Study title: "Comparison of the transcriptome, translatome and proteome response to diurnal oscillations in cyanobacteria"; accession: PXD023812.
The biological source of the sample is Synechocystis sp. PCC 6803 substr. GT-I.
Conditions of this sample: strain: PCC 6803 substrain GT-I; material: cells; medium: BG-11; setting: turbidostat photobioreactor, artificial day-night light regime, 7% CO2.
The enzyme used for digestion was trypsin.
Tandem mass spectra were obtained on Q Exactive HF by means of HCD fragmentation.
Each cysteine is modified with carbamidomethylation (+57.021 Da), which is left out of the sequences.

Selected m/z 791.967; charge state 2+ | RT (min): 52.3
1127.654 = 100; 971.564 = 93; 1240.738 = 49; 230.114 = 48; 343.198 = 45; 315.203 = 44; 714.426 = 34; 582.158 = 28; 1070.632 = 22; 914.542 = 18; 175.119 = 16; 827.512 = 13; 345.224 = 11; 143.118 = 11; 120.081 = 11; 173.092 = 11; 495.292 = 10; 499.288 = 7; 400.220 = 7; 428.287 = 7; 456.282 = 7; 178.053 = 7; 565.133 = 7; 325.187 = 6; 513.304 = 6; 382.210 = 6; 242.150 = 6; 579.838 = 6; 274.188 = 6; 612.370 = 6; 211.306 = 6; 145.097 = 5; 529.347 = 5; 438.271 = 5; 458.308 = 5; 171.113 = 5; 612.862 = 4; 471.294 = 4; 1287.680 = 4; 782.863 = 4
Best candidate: TAGIIGVGSIGQAIAVR
Conf.: 0.99
Mods: none
Formula: C69H123N21O21
Calculated monoisotopic mass: 1581.9202 Da
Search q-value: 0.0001
Protein match: D-isomer specific 2-hydroxyacid dehydrogenase family (slr2123, P73990)
Species: Synechocystis sp.
Precursor neutral mass: 1581.919 Da
Annotation: 143.118 [int(GI-CO)], 145.097 [a2+], 171.113 [int(GI)], 173.092 [b2+], 175.119 [y1+], 230.114 [b3+], 242.150 [int(AGI)], 274.188 [y2+], 315.203 [a4+], 325.187 [b4-H2O+], 343.198 [b4+], 345.224 [y3+], 428.287 [a5+], 438.271 [b5-H2O+], 456.282 [b5+], 458.308 [y4+], 495.292 [b6-H2O+], 513.304 [b6+], 529.347 [y5+], 612.370 [b7+], 714.426 [y7+], 827.512 [y8+], 914.542 [y9+], 971.564 [y10+], 1070.632 [y11+], 1127.654 [y12+], 1240.738 [y13+]